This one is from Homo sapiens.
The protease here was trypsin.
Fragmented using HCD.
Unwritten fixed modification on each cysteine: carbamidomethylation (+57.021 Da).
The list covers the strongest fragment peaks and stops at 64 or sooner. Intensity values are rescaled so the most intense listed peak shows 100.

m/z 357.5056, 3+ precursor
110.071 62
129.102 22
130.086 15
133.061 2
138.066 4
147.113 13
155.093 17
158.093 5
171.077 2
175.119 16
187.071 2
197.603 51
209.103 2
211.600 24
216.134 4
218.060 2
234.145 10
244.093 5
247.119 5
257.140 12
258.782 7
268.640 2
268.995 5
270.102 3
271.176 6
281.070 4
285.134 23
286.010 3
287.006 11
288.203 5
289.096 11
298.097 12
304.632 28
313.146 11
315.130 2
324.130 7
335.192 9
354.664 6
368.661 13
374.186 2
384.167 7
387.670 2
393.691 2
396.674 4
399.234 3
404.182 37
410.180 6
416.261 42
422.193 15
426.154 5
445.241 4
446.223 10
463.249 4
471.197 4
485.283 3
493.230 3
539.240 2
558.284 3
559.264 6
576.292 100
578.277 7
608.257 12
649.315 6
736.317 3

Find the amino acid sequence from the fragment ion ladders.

The precursor has m/z 357.5056 and charge 3+, which gives a neutral mass of 1069.495 Da.

The y-ion series, read from the C-terminus, with a start of 19.018 (water plus a proton):
y1 147.113: +128.095 = K
y2 234.145: +87.032 = S
y3 335.192: +101.047 = T
y4 463.249: +128.057 = Q
y5 578.277: +115.028 = perhaps D
y6 649.315: +71.038 = A
Subtracting the last y ion from MH+: 421.19 = a stretch of undetermined residues

From a start of one proton (1.007), the b ions read from the N-terminal end:
b2 285.134: +284.127 = a gap, perhaps F + H
b3 422.193: +137.059 = H
b4 493.230: +71.037 = A
b5 608.257: +115.027 = perhaps D
b6 736.317: +128.060 = Q
From the end of the b ladder to the whole peptide (MH+, less water): 316.17 = a stretch of undetermined residues

Putting the steps together: [284.127]HA[115.027]QTSK. This is not a full sequence.

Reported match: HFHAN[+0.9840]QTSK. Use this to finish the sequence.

284.127 = HF (calculated 284.127)
115.027 = N[+0.9840] (calculated 115.027)
The peptide's calculated mass is 1069.494 Da.

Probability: 0.99
What each peak is: {"110.071": "immonium H", "129.102": "y1-H2O", "130.086": "y1-NH3", "147.113": "y1", "187.071": "internal-AN[+0.9840]", "209.103": "internal-HA", "211.600": "b3++", "216.134": "y2-H2O", "234.145": "y2", "244.093": "internal-N[+0.9840]Q", "247.119": "b4++", "257.140": "a2", "285.134": "b2", "304.632": "b5++", "315.130": "internal-AN[+0.9840]Q", "324.130": "internal-HAN[+0.9840]", "335.192": "y3", "368.661": "b6++", "393.691": "y7++", "404.182": "b3-H2O", "410.180": "b7-H2O++", "422.193": "b3", "445.241": "y4-H2O", "446.223": "y4-NH3", "463.249": "y4", "471.197": "internal-FHAN[+0.9840]", "493.230": "b4", "578.277": "y5", "608.257": "b5", "649.315": "y6", "736.317": "b6"}